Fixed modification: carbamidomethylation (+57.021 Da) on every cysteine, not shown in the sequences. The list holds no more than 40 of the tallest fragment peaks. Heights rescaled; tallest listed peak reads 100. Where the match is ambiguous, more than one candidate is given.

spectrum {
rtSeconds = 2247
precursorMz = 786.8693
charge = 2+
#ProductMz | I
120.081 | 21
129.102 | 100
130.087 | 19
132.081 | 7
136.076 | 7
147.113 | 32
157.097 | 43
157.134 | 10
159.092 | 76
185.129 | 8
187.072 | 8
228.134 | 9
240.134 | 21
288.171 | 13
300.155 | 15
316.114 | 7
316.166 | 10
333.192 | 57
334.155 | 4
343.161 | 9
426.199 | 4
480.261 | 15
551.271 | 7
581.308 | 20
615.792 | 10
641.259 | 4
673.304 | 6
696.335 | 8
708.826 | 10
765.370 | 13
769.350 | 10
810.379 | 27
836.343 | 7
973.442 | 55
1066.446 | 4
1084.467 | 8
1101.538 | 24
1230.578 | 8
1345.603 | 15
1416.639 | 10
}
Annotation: 147.113 y1 +K, 333.192 y2 +W, 480.261 y3 +F, 581.308 y4 +T, 696.335 y5 +D, 810.379 y6 +N, 973.442 y7 +Y, 1101.538 y8 +K, 551.271 y8++, 1230.578 y9 +E, 615.792 y9++, 1345.603 y10 +D, 673.304 y10++, 1416.639 y11 +A, 708.826 y11++, 157.097 b1 +(+43.01)-I, 228.134 b2 +A, 343.161 b3 +D, 130.087 y1-NH3, 316.166 y2-NH3, 129.102 a1, 187.072 internal AD, 316.114 internal ADE, 334.155 internal FW, 120.081 imm F, 136.076 imm Y, 159.092 imm W
Putative peptide: (+43.01)-IADEKYNDTFWK
How sure: 90%
Modifications: carbamylation on the N-terminus
Mass error: -1.0 ppm
Share of listed intensity explained: 83%
Cleavages seen: 11 of 11
Species: Mus musculus

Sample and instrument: The biological source of the sample is Mus musculus. Sample conditions: strain: NIH3T3; material: cell lysate; extract: biotinylated 20(S)-hydroxycholesterol probe pulldown. Enzymatic digestion was performed using trypsin. Dissociation method: HCD.